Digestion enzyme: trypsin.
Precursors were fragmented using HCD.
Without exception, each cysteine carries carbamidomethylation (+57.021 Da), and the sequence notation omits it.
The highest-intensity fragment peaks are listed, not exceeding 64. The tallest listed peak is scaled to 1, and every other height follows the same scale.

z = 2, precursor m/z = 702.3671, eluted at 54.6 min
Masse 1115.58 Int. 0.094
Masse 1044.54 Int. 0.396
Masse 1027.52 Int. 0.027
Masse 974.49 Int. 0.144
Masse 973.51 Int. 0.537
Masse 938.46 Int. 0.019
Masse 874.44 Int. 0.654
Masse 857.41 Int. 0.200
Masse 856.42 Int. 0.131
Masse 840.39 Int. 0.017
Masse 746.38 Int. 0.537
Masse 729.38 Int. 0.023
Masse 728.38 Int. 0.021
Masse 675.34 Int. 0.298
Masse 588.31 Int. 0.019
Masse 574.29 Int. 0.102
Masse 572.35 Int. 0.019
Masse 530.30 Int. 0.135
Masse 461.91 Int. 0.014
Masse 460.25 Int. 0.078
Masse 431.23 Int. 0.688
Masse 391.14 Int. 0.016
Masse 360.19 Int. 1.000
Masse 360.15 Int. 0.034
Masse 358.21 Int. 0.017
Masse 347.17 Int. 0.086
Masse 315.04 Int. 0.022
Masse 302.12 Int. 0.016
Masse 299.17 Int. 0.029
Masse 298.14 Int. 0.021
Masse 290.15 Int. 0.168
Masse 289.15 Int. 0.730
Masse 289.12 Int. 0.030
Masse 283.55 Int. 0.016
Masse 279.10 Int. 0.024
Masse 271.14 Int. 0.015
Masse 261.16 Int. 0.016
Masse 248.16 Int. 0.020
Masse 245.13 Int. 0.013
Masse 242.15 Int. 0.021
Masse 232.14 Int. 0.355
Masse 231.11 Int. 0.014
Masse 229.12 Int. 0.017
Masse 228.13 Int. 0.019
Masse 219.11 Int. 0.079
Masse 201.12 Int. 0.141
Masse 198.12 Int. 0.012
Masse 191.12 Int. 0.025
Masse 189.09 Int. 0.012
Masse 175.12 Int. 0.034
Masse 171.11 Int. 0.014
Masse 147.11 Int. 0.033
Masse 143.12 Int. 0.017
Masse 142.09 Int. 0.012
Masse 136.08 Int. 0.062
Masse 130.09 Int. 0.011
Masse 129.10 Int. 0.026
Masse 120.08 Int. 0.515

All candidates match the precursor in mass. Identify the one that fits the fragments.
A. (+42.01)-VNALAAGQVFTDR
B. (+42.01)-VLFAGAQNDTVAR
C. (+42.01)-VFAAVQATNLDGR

Choice C ((+42.01)-VFAAVQATNLDGR). Tally of matched b and y ions: 3 for A, 6 for B and 16 for C.

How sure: very strong
Annotated peaks:
- 120.08: F immonium
- 142.09: b1
- 143.12: internal AV-CO
- 171.11: internal AV
- 175.12: y1
- 191.12: internal FA-CO
- 201.12: internal LD-CO
- 219.11: internal FA
- 228.13: internal VQ
- 229.12: internal LD
- 232.14: y2
- 242.15: internal AAV
- 261.16: a2
- 271.14: b2-H2O
- 289.15: b2
- 290.15: internal FAA
- 299.17: internal AVQ
- 347.17: y3
- 360.19: b3
- 431.23: b4
- 460.25: y4
- 530.30: b5
- 574.29: y5
- 675.34: y6
- 746.38: y7
- 856.42: y8-H2O
- 857.41: y8-NH3
- 874.44: y8
- 973.51: y9
- 1027.52: y10-NH3
- 1044.54: y10
- 1115.58: y11